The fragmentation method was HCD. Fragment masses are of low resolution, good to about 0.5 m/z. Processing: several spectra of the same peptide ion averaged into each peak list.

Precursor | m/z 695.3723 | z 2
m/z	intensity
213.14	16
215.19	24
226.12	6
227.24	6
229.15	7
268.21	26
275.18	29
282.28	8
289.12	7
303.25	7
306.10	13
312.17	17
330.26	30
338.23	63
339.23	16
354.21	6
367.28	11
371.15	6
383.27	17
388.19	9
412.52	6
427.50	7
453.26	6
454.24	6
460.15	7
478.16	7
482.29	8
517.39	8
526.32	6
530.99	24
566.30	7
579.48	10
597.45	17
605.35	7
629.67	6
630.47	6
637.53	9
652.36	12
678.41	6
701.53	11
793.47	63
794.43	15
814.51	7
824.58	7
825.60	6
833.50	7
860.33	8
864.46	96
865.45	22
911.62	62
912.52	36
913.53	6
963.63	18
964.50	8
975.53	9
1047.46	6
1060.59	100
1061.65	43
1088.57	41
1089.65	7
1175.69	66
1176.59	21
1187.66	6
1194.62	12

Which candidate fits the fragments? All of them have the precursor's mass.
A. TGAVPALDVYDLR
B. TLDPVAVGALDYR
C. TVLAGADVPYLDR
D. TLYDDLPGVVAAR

TLDPVAVGALDYR (B).

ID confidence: confident
Interpreted peaks: y10 = 1060.59 | y8 = 864.46 | y11 = 1175.69 | y7 = 793.47 | y2 = 338.23 | y10 iso1 = 1061.65 | b3 = 330.26 | b2 = 215.19 | y10^2 = 530.99 | y8 iso1 = 865.45 | y11 iso1 = 1176.59 | y9 = 963.63 | b3-H2O = 312.17 | b6 = 597.45 | y7 iso1 = 794.43 | y11-H2O^2 or b6-H2O = 579.48 | y5 = 637.53 | y9 iso1 = 964.50 | y9^2 = 482.29 | y4 = 566.30 | b9 = 824.58 | b7-H2O = 678.41 | y3 = 453.26 | b5 = 526.32 | a12 = 1187.66